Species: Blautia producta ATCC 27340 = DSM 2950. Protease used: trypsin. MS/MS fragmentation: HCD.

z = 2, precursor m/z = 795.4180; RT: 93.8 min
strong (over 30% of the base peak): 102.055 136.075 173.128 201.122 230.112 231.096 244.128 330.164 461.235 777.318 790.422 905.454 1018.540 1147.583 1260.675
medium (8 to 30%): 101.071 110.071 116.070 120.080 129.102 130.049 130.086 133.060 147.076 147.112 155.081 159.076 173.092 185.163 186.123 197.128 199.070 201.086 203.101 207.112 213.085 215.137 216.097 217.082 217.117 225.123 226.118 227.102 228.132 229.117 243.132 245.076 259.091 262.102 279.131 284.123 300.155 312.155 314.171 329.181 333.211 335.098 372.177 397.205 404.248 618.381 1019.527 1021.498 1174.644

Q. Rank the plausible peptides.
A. SIEIELDGDTIASVK 0.99

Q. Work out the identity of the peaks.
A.
102.06	immonium E
129.10	y1-H2O
130.09	y1-NH3
147.11	y1
159.08	internal AS
173.13	a2
197.13	internal TI-H2O
199.07	internal DT-H2O
201.12	b2
215.14	internal TI
217.08	internal DT
225.12	internal IE-H2O
229.12	internal LD
243.13	internal IE
312.16	b3-H2O
330.16	b3
333.21	y3
372.18	internal EIE
404.25	y4
618.38	y6
790.42	y8
905.45	y9
1018.54	y10
1147.58	y11
1260.68	y12

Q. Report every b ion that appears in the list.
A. b2 and b3.

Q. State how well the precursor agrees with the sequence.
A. Calculated m/z 795.4171 implies an error of +1.2 ppm.